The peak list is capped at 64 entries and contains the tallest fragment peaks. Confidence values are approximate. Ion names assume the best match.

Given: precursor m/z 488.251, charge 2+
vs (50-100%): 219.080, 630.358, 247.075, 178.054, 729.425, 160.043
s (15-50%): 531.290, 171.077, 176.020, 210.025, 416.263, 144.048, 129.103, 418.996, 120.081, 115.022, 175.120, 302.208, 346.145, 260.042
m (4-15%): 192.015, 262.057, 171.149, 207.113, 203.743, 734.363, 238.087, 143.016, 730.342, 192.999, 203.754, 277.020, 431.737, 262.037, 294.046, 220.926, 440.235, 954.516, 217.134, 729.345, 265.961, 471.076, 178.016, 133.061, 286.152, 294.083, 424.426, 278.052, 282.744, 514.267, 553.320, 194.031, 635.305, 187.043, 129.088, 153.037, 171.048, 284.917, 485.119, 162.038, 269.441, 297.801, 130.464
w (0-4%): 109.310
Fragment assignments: {"175.120": "y1", "219.080": "a2", "247.075": "b2", "286.152": "y2-17", "346.145": "b3", "416.263": "y3", "514.267": "y4-17", "531.290": "y4", "630.358": "y5", "729.425": "y6"}
Putative IDs: {"DMVVDIQR": "99%"}
Chemical formula: C40H70N12O14S
Intensity explained: 40%
From protein: Nuclear migration protein nudC (NUDC, Q9Y266)
Precursor neutral mass: 974.487 Da

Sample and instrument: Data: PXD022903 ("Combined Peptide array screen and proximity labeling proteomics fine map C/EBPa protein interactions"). Source species: Homo sapiens. Experimental condition: strain: NB4; material: cells; extract: neutravidin pulldown of biotinylated proteins; method: BioID, label-free DDA, Q Exactive HF-X. The proteins underwent trypsin digestion. Fragmented using HCD.